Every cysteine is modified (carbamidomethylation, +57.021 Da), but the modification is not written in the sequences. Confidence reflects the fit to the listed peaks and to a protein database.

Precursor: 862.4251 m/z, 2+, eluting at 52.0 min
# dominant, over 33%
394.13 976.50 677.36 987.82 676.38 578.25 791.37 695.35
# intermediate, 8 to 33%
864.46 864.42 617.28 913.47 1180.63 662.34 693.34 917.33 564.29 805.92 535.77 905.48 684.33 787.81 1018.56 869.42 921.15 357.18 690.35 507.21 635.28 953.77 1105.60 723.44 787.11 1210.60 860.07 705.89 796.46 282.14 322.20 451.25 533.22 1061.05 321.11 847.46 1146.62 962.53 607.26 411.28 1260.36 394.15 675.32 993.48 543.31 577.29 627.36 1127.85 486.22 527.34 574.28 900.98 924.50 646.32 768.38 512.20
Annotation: 394.13 = b3; 976.50 = y8; 677.36 = y5; 578.25 = b5; 564.29 = y4; 905.48 = y7; 357.18 = internal DLAG; 507.21 = b4; 1146.62 = y10
Possible sequences:
#1 DYDLAGLANNLNQFR (highly likely, 90%)
Modified residues: none | Matched intensity: 25% | Neutral mass: 1722.836 Da | Order taken from the database: D1-D3, G6-L7, N12-R15

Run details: The sample was prepared from Arabidopsis thaliana. The peptides come from proteins digested with trypsin. Instrument and fragmentation method: timsTOF Pro, CID.